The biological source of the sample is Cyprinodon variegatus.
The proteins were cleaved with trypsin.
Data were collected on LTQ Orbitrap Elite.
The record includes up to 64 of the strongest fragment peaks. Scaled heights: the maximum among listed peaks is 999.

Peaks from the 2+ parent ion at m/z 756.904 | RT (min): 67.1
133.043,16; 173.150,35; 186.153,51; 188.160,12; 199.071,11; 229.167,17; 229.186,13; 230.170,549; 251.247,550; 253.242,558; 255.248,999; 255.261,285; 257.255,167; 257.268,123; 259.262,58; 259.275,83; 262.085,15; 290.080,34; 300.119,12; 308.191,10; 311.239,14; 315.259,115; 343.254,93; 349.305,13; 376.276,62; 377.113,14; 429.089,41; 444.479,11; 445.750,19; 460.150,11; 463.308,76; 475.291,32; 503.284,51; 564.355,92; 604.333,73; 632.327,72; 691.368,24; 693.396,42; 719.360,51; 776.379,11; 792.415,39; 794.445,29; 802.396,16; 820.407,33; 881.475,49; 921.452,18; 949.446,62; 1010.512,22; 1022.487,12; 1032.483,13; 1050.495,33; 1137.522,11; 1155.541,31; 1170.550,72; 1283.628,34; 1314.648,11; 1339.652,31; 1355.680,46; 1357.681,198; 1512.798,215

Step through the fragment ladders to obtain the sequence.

The precursor ion (m/z 756.904, charge 2+) has a neutral mass of 1511.793 Da.

y ions read from the C-terminal end; the starting point is water plus a proton (19.018):
y1 376.276: +357.258 = K(+229.16)
y2 463.308: +87.032 = S
y3 564.355: +101.047 = T
y4 693.396: +129.041 = E
y5 794.445: +101.049 = T
y6 881.475: +87.030 = S
y7 1010.512: +129.037 = E
y8 1170.550: +160.038 = C(+57.02)
Spacing between the final y ion and MH+: 342.25 = L/I with the terminal +229.16

From a start of one proton (1.007), the b ions read from the N-terminal end:
b1 343.254: +342.247 = L/I with the terminal +229.16
b2 503.284: +160.030 = C(+57.02)
b3 632.327: +129.043 = E
b4 719.360: +87.033 = S
b5 820.407: +101.047 = T
b6 949.446: +129.039 = E
b7 1050.495: +101.049 = T
b8 1137.522: +87.027 = S
Last b ion to whole peptide (MH+, less water): 357.27 = K(+229.16)

Match = [+229.1629]-IC[+57.0215]ESTETSK[+229.1629], mass (calc.) = 1511.791 Da. The masses do not tell L from I, so that choice is not read from the ladders.

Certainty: 0.99
Peak identities: {"C(cam) immonium": 133.043, "intact tag": 230.170, "a1": 315.259, "b1": 343.254, "y1": 376.276, "int C[+57.0215]ES": 377.113, "y2": 463.308, "a2": 475.291, "b2": 503.284, "y3": 564.355, "a3": 604.333, "b3": 632.327, "a4": 691.368, "y4": 693.396, "b4": 719.360, "a5": 792.415, "y5": 794.445, "b5-H2O": 802.396, "b5": 820.407, "y6": 881.475, "a6": 921.452, "b6": 949.446, "y7": 1010.512, "b7-H2O": 1032.483, "b7": 1050.495, "b8": 1137.522, "y8": 1170.550, "prec": 1512.798}